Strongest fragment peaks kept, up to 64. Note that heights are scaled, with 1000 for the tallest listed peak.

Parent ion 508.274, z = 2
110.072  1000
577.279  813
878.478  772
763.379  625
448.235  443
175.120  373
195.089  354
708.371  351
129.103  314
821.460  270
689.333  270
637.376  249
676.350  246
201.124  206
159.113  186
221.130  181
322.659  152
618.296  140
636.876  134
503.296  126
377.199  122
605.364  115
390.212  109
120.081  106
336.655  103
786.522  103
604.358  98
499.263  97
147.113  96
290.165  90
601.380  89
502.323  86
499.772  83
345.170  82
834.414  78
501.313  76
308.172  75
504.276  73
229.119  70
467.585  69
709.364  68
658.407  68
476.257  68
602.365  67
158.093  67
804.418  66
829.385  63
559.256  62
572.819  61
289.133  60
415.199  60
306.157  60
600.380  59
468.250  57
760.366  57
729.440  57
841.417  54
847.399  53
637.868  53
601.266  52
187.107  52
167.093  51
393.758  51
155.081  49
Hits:
  HGLGFTLDR	firm
Modifications: none | Explained intensity: 36% | Cleavages seen: 5 of 8 | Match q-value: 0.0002 | Organism: Acididesulfobacillus acetoxydans | Precursor neutral mass: 1014.533 Da
Matched peaks:
- 110.072: immonium H
- 120.081: immonium F
- 158.093: y_1-NH3
- 167.093: a_2
- 175.120: y_1
- 195.089: b_2
- 290.165: b_3-H2O
- 308.172: b_3
- 499.263: precursor-H2O^2
- 504.276: y_4
- 708.371: y_6
- 804.418: y_7-NH3
- 821.460: y_7
- 841.417: b_8
- 878.478: y_8
Likely interfering peptide: M(+15.99)KDLNAASVEAAMR [z=3] - y_3 377.199, y_4 448.235, y_5 577.279, b_5 618.296, y_6 676.350, b_6 689.333, b_7 760.366, y_7 763.379, y_8 834.414, b_8 847.399

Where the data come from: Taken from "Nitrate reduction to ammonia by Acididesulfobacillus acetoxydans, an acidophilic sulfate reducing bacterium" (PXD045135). Material from Acididesulfobacillus acetoxydans was analysed. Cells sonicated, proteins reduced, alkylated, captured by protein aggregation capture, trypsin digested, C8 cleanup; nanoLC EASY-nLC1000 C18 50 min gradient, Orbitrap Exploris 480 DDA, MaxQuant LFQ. Sample details: strain: DSM 29876; material: cells; medium: anoxic basal medium with glycerol and yeast extract; time: mid-exponential phase; treatment: sulfate as electron acceptor (20 mM sulfate). Peptides were produced with trypsin as the protease. Setup: Orbitrap Exploris 480, HCD.